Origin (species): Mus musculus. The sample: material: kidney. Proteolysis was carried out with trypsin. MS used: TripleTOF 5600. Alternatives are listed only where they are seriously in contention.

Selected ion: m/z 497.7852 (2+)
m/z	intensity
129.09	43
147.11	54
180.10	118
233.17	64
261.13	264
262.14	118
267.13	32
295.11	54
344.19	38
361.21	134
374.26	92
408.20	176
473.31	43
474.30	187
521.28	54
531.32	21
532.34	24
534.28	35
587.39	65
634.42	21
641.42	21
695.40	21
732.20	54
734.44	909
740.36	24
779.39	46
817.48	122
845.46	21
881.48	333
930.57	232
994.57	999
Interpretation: IM[Oxidation]FLLVDK
ID confidence: firm, 99%
Mods: oxidation on M2 | Chemical formula: C47H79N9O12S | Intensity explained: 77% | Bond coverage: 7 of 7 | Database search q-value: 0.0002 | Order taken from the database: none
Fragment ions: 147.11 y1; 261.13 b2; 262.14 y2; 295.11 M[Oxidation]F internal; 361.21 y3; 408.20 b3; 473.31 FLLV internal; 474.30 y4; 521.28 b4; 587.39 y5; 734.44 y6; 881.48 y7; 994.57 parent